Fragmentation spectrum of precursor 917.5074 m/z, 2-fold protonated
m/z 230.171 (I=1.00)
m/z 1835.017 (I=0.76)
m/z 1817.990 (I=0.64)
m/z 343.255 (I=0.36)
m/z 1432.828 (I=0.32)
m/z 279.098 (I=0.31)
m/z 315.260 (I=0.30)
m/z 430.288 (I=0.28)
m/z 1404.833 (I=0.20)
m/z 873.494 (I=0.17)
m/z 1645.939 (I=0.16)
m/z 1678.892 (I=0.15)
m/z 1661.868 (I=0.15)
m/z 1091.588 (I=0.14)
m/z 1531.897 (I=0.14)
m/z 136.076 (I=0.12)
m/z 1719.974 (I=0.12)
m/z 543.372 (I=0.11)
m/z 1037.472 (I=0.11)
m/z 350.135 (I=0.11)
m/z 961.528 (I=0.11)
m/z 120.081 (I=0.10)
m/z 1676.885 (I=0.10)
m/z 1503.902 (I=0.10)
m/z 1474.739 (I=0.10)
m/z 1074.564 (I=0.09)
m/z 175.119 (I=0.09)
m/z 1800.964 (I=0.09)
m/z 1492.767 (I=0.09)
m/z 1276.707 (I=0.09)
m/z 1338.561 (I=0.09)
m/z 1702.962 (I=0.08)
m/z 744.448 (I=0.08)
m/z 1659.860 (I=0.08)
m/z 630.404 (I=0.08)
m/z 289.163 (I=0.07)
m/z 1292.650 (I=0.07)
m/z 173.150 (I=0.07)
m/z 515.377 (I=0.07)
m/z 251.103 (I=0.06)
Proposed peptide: [TMT6plex]-ISLSNESNK[TMT6plex]VNGN
P(correct): 99%
PTMs: a TMT 6/10/11-plex tag on the N-terminus and a TMT 6/10/11-plex tag on K9
Molecular formula: C71[13C]8H134N20[15N]2O27
Explained intensity: 37%
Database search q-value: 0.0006
Protein: Glycogen phosphorylase, liver form (PYGL, P06737)
Residues: 835-847
Marked peaks:
  230.171 whole tag
  315.260 a1
  343.255 b1
  430.288 b2
  515.377 a3
  543.372 b3
  630.404 b4
  744.448 b5
  873.494 b6
  961.528 y7
  1074.564 b8
  1474.739 y12-17

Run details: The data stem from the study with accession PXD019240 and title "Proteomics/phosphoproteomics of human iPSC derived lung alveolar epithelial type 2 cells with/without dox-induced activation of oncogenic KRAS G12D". This one is from Homo sapiens. The digesting enzyme was trypsin. Instrument: Q Exactive HF-X. Charge deconvolution was applied to those fragments whose charge was readable.